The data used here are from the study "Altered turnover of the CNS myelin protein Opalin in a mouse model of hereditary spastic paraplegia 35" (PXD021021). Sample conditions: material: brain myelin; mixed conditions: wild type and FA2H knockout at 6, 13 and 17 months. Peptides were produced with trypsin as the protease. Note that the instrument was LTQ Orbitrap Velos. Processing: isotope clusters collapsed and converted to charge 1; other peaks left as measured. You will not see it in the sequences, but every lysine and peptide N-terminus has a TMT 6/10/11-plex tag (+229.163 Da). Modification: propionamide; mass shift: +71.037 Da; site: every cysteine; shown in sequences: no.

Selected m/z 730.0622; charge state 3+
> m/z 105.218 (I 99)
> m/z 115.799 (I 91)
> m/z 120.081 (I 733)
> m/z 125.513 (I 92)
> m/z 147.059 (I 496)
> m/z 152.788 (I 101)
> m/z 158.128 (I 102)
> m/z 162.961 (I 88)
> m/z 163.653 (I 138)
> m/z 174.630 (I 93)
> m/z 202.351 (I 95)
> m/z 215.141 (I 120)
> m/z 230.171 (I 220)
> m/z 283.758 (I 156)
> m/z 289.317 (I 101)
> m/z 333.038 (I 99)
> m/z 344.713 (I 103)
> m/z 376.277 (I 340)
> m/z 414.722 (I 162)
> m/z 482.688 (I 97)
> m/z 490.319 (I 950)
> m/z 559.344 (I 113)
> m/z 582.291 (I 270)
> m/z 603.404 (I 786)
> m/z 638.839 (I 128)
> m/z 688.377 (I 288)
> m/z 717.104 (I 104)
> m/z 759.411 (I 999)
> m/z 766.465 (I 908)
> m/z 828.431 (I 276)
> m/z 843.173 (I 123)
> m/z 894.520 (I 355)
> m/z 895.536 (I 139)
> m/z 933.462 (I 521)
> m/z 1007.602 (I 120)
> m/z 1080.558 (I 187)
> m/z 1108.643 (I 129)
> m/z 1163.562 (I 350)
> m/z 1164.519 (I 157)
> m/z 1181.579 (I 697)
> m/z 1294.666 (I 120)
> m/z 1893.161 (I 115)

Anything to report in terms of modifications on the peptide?
No, nothing to report.

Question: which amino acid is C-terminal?
Lysine, written K.

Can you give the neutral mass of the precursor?
With 1.00728 as the proton mass, (m/z − 1.00728) × 3 = 2187.165 Da.

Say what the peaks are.
376.277 [y1 +K] | 490.319 [y2 +N] | 603.404 [y3 +L] | 766.465 [y4 +Y] | 894.520 [y5 +Q] | 1007.602 [y6 +L] | 1108.643 [y7 +T] | 688.377 [b4] | 759.411 [b5 +A] | 933.462 [b6 +C] | 1181.579 [b8 +FT] | 1294.666 [b9 +L] | 1163.562 [b8-H2O] | 215.141 [internal TL] | 120.081 [immonium F] | 230.171 [tag ion]

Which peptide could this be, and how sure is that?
{"SIEEACFTLQYLNK": 0.99}

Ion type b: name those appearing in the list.
b4, b5, b6, b8 and b9.

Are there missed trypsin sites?
There are none.

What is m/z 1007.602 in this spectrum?
Peak at m/z 1007.602, assigned y6: the last 6 residues (LQYLNK), charge 1+.